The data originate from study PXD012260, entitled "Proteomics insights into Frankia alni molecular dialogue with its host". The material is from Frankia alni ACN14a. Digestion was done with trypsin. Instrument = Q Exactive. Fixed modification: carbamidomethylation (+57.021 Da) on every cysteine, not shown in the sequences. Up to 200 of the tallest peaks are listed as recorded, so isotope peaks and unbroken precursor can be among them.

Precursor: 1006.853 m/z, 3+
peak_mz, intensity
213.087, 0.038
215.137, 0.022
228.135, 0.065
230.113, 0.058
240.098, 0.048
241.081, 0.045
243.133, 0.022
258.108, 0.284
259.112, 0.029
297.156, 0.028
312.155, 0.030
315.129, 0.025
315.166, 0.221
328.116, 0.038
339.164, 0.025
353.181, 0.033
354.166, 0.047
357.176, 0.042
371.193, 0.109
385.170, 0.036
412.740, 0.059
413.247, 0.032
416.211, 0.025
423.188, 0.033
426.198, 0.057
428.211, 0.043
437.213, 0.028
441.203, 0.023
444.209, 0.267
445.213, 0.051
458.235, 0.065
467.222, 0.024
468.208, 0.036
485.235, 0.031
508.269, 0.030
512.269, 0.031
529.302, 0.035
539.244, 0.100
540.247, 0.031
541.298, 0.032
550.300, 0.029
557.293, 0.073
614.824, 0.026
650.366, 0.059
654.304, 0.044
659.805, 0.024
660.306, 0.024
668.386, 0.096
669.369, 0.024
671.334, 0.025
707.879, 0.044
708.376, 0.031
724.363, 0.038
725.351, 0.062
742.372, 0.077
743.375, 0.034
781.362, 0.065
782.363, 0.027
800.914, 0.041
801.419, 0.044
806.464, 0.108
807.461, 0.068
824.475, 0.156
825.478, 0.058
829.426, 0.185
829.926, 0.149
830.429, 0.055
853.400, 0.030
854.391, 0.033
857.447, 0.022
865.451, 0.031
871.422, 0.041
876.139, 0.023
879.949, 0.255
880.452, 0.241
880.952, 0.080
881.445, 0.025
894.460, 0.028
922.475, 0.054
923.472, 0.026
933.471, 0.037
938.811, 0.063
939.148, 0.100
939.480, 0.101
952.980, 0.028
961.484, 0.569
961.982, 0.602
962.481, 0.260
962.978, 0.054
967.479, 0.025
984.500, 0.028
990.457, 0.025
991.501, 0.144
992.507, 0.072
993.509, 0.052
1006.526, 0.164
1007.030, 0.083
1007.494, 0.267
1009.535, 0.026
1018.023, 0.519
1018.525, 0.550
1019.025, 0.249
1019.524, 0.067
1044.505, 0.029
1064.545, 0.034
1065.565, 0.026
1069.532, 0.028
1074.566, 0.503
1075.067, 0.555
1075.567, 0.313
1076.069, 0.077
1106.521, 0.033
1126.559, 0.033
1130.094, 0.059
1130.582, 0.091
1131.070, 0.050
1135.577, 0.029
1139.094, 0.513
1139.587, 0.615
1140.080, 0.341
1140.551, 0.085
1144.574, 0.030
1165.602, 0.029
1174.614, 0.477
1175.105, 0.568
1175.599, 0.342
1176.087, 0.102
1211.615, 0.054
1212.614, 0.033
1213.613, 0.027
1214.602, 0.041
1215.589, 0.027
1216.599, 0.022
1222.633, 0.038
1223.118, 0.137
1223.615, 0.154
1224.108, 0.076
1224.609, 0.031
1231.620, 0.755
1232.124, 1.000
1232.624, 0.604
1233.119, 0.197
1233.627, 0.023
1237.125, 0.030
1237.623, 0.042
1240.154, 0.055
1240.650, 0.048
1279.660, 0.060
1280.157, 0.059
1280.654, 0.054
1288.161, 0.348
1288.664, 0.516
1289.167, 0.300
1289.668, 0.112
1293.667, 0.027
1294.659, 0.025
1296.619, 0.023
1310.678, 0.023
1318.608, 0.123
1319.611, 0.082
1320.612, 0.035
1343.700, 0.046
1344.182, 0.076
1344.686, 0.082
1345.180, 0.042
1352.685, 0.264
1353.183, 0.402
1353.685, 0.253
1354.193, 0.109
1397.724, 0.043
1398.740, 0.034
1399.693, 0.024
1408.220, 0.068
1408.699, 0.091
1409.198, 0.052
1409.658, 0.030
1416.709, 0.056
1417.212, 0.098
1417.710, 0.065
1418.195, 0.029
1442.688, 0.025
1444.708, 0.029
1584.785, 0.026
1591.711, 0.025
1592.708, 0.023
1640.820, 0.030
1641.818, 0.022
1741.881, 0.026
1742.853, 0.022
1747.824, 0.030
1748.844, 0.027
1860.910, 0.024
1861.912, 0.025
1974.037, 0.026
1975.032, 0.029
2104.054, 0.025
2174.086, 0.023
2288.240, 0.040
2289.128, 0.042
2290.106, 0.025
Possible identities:
* SVQELNAELLYTGWSVFAADRPLPADR - 0.99
Molecular formula: C136H208N36O42
Intensity explained: 78%
Backbone bonds with an ion: 17 of 26
Protein match: Coproheme decarboxylase (chdC, Q0RNY3)
Position in protein: 13-39
Observed mass: 3017.537 Da
Residues whose order the peaks leave open: S1-V2, S15-V16, A18-D20, R21-L23, P24-R27
Identified fragments: 1232.124 y22++ isotope; 1231.620 y22++; 1139.587 y20++ isotope; 1232.624 y22++ 2nd isotope; 961.982 y17++ isotope; 961.484 y17++; 1075.067 y19++ isotope; 1018.525 y18++ isotope; 1018.023 y18++; 1288.664 y23++ isotope; 1139.094 y20++; 1074.566 y19++; 1174.614 y21++; 1353.183 y24++ isotope; 1288.161 y23++; 1140.080 y20++ 2nd isotope; 1075.567 y19++ 2nd isotope; 1289.167 y23++ 2nd isotope; 258.108 internal-QE; 444.209 b4+; 1352.685 y24++; 962.481 y17++ 2nd isotope; 879.949 y16++; 1353.685 y24++ 2nd isotope; 1019.025 y18++ 2nd isotope; 880.452 y16++ isotope; 315.166 b3+; 1233.119 y22++ 3rd isotope; 829.426 y15++; 824.475 y7+; 1223.615 y22-NH3++ isotope; 829.926 y15++ isotope; 1223.118 y22-NH3++; 1289.668 y23++ 3rd isotope; 371.193 internal-QEL; 1354.193 y24++ 3rd isotope; 806.464 y7-H2O+; 1417.212 y25++ isotope; 1130.582 y20-NH3++; 1344.686 y24-NH3++ isotope; 880.952 y16++ 2nd isotope; 742.372 b7+; 1076.069 y19++ 3rd isotope; 1344.182 y24-NH3++; 1224.108 y22-NH3++ 2nd isotope; 557.293 b5+; 1408.220 y25-NH3++; 807.461 y7-H2O+ isotope; 1019.524 y18++ 3rd isotope; 228.135 internal-VQ; 458.235 y4+; 1417.710 y25++ 2nd isotope; 725.351 b7-NH3+; 1279.660 y23-NH3++; 650.366 y6-H2O+; 412.740 y7++; 1280.157 y23-NH3++ isotope; 1130.094 y20-H2O++; 825.478 y7+ isotope; 230.113 internal-QE-CO; 426.198 b4-H2O+; 1416.709 y25++; 830.429 y15++ 2nd isotope; 1211.615 y11-NH3+; 962.978 y17++ 3rd isotope; 1280.654 y23-NH3++ 2nd isotope; 922.475 y8-NH3+; 445.213 b4+ isotope; 240.098 internal-QE-H2O; 1343.700 b12-H2O+; 707.879 y13++; 801.419 y14++ isotope; 654.304 b6-NH3+; 1397.724 y13-NH3+; 428.211 internal-ELNA; 357.176 internal-VQE; 1345.180 y24-NH3++ 2nd isotope; 871.422 b8+; 800.914 y14++; 724.363 b7-H2O+; 1222.633 y22-H2O++; 529.302 a5+; 1064.545 y10-NH3+; 743.375 b7+ isotope; 1212.614 y11-NH3+ isotope; 854.391 b8-NH3+; 353.181 internal-QEL-H2O; 541.298 y10++; 1224.609 y22-NH3++ 3rd isotope; 485.235 internal-QELN; 708.376 y13++ isotope; 1640.820 y15-NH3+; 853.400 b8-H2O+; 1165.602 y21-H2O++; 259.112 internal-QE isotope; 952.980 y17-NH3++; 984.500 b9+; 297.156 b3-H2O+; 1213.613 y11-NH3+ 2nd isotope; 1065.565 y19-H2O++; 614.824 y11++; 1741.881 y16-NH3+; 923.472 y8-NH3+ isotope; 967.479 b9-NH3+; 315.129 internal-NAE; 339.164 internal-VQE-H2O; 416.211 a4+; 671.334 b6+; 441.203 y4-NH3+; 1310.678 y12-NH3+; 1641.818 y15-NH3+ isotope; 215.137 internal-EL-CO; 243.133 internal-EL